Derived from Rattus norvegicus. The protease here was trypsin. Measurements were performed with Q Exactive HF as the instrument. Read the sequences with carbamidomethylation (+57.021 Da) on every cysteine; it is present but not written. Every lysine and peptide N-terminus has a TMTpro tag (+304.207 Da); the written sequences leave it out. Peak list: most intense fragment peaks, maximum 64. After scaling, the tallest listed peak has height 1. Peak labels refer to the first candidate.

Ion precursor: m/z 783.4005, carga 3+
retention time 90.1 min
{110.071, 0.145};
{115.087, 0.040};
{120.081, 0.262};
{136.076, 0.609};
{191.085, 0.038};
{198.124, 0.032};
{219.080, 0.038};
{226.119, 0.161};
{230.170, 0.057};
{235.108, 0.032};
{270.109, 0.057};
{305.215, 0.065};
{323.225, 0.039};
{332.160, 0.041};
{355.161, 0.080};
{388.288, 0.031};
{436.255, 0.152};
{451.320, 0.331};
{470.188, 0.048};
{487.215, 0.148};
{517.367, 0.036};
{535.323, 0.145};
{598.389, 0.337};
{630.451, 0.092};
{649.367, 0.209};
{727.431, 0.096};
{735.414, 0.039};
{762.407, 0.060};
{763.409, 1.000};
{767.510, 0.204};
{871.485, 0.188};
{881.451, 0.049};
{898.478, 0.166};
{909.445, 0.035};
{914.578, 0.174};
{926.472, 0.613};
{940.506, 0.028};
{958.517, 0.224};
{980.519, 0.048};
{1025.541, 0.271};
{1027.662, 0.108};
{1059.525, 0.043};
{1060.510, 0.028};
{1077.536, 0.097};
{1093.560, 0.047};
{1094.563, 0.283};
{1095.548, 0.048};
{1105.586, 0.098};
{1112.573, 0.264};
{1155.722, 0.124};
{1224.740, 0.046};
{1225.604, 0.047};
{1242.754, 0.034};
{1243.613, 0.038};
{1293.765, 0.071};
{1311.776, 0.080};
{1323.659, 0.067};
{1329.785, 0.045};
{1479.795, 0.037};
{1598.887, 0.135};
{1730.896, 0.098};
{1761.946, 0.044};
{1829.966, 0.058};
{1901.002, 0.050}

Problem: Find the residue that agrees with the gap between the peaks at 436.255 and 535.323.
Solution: Subtraction gives 99.068, which matches the residue mass of valine (V) (99.068).

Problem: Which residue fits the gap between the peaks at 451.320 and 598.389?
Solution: The gap equals 147.069 and corresponds to phenylalanine (F), which has a residue mass of 147.068.

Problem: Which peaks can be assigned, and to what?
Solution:
mz,ion
120.081,F immonium
136.076,Y immonium
191.085,int. SM-CO
219.080,int. SM
235.108,int. FS
305.215,intact tag
436.255,b1
451.320,y1
535.323,b2
598.389,y2
649.367,b3
727.431,y3
735.414,a4
763.409,b4
871.485,y5
898.478,a5
909.445,b5-NH3
926.472,b5
940.506,y6-H2O
958.517,y6
1025.541,b6
1094.563,b7-H2O
1095.548,b7-NH3
1105.586,y7
1112.573,b7
1225.604,b8-H2O
1243.613,b8
1323.659,y9

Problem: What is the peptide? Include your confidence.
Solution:
1) MVNNYVSMFSSGEFK | 99%

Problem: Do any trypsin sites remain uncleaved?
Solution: Missed cleavages: none.

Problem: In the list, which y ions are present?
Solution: y1, y2, y3, y5, y6, y7 and y9.